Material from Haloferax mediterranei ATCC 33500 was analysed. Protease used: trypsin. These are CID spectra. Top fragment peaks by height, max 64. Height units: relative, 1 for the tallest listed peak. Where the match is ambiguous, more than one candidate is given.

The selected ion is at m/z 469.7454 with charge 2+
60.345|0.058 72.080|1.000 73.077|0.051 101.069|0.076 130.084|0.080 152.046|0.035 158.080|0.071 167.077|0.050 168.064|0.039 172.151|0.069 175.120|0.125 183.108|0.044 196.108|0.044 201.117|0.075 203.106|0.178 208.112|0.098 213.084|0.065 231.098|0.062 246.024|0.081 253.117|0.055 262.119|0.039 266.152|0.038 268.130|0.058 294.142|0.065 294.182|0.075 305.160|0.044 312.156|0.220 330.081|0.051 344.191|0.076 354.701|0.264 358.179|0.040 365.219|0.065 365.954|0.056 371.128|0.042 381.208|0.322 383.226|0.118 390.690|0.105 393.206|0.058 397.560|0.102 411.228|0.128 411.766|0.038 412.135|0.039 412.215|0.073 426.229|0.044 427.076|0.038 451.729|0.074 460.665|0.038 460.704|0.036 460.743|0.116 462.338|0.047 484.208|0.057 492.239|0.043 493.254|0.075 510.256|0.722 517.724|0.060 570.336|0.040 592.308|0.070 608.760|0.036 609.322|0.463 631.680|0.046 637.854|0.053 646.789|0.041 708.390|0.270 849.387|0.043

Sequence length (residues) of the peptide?
It has 8 residues.

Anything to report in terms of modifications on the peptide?
No.

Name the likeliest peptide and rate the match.
ETVVESFK (prob. 99%)

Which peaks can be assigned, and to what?
294.18 (y2 +FK), 381.21 (y3 +S), 510.26 (y4 +E), 609.32 (y5 +V), 708.39 (y6 +V), 354.70 (y6²⁺), 231.10 (b2 +ET), 130.08 (y1-NH3), 492.24 (y4-H2O), 592.31 (y5-NH3), 213.08 (b2-H2O), 312.16 (b3-H2O), 411.23 (b4-H2O), 203.11 (a2), 460.74 (p-H2O²⁺), 72.08 (Imm-V)